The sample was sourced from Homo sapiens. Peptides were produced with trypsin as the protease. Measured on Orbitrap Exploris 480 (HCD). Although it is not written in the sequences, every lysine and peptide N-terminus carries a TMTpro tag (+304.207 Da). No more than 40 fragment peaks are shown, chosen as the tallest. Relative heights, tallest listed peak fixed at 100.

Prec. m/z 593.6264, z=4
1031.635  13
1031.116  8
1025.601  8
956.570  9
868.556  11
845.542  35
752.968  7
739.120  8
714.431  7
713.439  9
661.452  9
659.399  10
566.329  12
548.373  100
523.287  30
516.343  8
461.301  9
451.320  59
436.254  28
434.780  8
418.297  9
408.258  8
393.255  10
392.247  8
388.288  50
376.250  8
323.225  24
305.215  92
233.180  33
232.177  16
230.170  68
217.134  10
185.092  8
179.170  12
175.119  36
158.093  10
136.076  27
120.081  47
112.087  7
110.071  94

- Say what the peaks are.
  - 451.32: y1
- 548.37: y2
- 661.45: y3
- 845.54: y5
- 436.25: b1
- 868.56: b2
- 434.78: b2++
- 408.26: a1
- 659.40: internal KPE
- 956.57: internal PEKPSL
- 305.22: intact tag

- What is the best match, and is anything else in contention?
  * MKPEKPSLPK | 0.99